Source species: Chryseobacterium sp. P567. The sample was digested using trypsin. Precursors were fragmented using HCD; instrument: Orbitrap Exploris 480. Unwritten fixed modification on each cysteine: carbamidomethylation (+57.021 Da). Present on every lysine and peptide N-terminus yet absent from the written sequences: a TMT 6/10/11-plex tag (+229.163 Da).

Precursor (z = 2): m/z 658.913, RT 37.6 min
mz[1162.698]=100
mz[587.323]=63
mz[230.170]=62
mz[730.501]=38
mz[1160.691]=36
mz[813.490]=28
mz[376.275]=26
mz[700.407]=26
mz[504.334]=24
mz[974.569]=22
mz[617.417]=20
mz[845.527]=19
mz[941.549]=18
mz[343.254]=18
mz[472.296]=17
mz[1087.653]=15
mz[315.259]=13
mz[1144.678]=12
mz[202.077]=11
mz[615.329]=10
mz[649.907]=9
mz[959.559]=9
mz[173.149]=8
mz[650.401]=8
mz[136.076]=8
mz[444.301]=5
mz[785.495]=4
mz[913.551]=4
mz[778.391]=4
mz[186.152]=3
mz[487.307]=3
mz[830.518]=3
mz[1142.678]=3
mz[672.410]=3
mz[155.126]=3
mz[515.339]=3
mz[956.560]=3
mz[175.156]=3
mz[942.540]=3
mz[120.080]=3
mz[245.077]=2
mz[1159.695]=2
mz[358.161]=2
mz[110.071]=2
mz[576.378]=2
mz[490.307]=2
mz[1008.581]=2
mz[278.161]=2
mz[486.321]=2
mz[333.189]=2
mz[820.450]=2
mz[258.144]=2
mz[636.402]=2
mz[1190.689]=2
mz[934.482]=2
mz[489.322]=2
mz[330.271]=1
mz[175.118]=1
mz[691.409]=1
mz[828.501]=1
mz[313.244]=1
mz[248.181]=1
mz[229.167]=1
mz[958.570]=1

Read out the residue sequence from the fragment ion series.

The precursor, m/z 658.913 with charge state 2+, has neutral mass 1315.811 Da.

y ladder (C-terminus first), start = water + proton (19.018):
y1 376.275: +357.257 = K(+229.16)
y2 504.334: +128.059 = Q
y3 617.417: +113.083 = L/I
y4 730.501: +113.084 = L/I
y5 845.527: +115.026 = D
y6 974.569: +129.042 = E
From the final y ion to the full peptide (MH+): 342.25 = L/I with the terminal +229.16

b series read N-terminus first; origin at a proton (1.007):
b1 343.254: +342.247 = L/I with the terminal +229.16
b2 472.296: +129.042 = E
b3 587.323: +115.027 = D
b4 700.407: +113.084 = L/I
b5 813.490: +113.083 = L/I
b6 941.549: +128.059 = Q
Spacing between the final b ion and MH+ minus water: 357.26 = K(+229.16)

The matching sequence is LEDLLQK, which has a calculated mass of 1315.812 Da. These steps cannot tell L from I.

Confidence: 95%
Explained peaks: 587.323 b3; 230.170 tag ion; 730.501 y4; 813.490 b5; 376.275 y1; 700.407 b4; 504.334 y2; 974.569 y6; 617.417 y3; 845.527 y5; 941.549 b6; 343.254 b1; 472.296 b2; 315.259 a1; 649.907 precursor-H2O++; 650.401 precursor-NH3++; 444.301 a2; 785.495 a5; 913.551 a6; 487.307 y2-NH3; 672.410 a4; 956.560 y6-H2O; 245.077 internal ED; 358.161 internal EDL; 486.321 y2-H2O; 828.501 y5-NH3